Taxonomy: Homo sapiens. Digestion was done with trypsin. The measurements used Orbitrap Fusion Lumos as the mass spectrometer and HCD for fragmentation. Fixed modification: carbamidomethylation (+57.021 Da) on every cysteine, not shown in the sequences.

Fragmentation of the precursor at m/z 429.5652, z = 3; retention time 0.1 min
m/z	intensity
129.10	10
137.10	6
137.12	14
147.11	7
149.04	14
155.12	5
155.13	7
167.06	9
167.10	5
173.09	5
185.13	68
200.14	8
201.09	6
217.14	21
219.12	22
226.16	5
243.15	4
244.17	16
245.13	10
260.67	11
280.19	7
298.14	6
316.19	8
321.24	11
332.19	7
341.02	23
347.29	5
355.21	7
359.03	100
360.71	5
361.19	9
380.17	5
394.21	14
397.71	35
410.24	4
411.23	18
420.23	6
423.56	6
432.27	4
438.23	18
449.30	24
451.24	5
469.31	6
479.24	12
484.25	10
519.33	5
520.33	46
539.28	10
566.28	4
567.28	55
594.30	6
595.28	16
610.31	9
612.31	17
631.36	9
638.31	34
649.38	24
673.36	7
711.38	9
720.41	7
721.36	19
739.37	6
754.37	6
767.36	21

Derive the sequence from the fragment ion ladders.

The 3+ precursor at m/z 429.5652 corresponds to a neutral mass of 1285.674 Da.

In the y series, reading runs from the C-terminus and begins at water plus a proton (19.018):
y1 185.13: +166.11 = R(+10.01)
y2 321.24: +136.11 = K(+8.01)
y3 449.30: +128.06 = Q
y4 520.33: +71.03 = A
y5 649.38: +129.05 = E
y6 720.41: +71.03 = A
Remaining mass between the last y ion and MH+: 566.27 = an open gap

The b series goes from the N-terminus, and its starting value is a proton (1.007):
b 438.23: +437.22 = an open gap
b 567.28: +129.05 = E
b 638.31: +71.03 = A
b 767.36: +129.05 = E

Together the steps give <437.22>EAEAQK[Label:13C(6)15N(2)]R[Label:13C(6)15N(4)], with each open stretch written as its mass.

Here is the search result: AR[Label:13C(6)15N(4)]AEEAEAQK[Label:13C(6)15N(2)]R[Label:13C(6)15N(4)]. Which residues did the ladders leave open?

- AR[Label:13C(6)15N(4)]AE: calculated 437.226, observed 437.22
Its calculated mass is 1285.673 Da, and the precursor gives 1285.674.

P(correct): 0.99
Ion assignments:
185.13 → y1+ +R[Label:13C(6)15N(4)]
321.24 → y2+ +K[Label:13C(6)15N(2)]
449.30 → y3+ +Q
520.33 → y4+ +A
260.67 → y4++
649.38 → y5+ +E
720.41 → y6+ +A
360.71 → y6++
438.23 → b4+
567.28 → b5+ +E
638.31 → b6+ +A
767.36 → b7+ +E
432.27 → y3-NH3+
631.36 → y5-H2O+
316.19 → y5-H2O++
410.24 → a4+
539.28 → a5+
739.37 → a7+
423.56 → prec-H2O+++